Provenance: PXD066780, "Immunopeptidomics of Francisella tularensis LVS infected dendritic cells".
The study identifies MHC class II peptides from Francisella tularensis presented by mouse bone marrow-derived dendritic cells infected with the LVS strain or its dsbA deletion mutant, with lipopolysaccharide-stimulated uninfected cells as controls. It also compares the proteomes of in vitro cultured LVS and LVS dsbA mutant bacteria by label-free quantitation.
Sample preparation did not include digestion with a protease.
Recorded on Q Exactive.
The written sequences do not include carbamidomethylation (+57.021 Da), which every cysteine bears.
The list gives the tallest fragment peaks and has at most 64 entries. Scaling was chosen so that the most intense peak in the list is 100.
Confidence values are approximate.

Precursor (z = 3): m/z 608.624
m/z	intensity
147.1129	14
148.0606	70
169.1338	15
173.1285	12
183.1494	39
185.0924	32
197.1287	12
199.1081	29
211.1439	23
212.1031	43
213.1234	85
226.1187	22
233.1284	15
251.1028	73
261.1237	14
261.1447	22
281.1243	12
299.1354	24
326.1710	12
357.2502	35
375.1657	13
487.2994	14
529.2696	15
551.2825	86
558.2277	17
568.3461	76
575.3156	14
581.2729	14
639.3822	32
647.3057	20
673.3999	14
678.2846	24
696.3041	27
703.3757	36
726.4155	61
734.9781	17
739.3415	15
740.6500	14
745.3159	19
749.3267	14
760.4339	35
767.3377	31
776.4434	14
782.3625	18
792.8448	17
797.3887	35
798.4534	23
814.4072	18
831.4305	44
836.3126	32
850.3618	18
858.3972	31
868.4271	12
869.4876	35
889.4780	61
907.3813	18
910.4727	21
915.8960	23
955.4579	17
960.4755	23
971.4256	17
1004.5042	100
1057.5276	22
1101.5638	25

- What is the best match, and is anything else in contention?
  YPNSFSAPEQQRSALE
ID confidence: almost certain, 99%

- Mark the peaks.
  148.0606 y1, 233.1284 a2, 261.1237 b2, 261.1447 y2, 281.1243 PNS-H2O internal, 299.1354 PNS internal, 375.1657 b3, 529.2696 y9^2+, 575.3156 y5, 678.2846 b6-H2O, 696.3041 b6, 703.3757 y6, 739.3415 a7, 749.3267 b7-H2O, 767.3377 b7, 782.3625 b14^2+, 814.4072 y7-NH3, 831.4305 y7, 960.4755 y8, 1057.5276 y9

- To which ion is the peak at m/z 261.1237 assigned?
  At m/z 261.1237 the ion is b2, which denotes the first 2 residues (YP), charge 1+.

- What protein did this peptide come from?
  Catalase (Cat, P24270, Mus musculus), residues 405 to 420.